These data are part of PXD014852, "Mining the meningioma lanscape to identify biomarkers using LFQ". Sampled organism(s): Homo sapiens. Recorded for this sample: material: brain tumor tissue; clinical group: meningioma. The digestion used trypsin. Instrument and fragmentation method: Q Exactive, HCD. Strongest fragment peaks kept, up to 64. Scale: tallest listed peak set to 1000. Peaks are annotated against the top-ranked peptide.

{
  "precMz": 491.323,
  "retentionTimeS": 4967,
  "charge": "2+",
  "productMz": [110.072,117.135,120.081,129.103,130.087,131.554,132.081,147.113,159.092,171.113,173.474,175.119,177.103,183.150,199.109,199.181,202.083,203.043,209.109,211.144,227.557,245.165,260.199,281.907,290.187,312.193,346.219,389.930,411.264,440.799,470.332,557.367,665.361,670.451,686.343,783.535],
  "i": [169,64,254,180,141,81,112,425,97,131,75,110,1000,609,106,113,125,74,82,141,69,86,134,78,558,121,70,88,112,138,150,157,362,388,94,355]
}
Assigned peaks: {"147.11": "y1+", "260.20": "y2+", "470.33": "y4+", "557.37": "y5+", "670.45": "y6+", "783.54": "y7+", "440.80": "y8++", "199.11": "b2+", "312.19": "b3+", "129.10": "y1-H2O+", "130.09": "y1-NH3+", "171.11": "a2+", "411.26": "int PLIS"}
Candidates, best first: {"TPLISPLIK": 0.99}
Bond coverage: 7 of 8
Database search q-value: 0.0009
Stretches of unproven order: P6-L7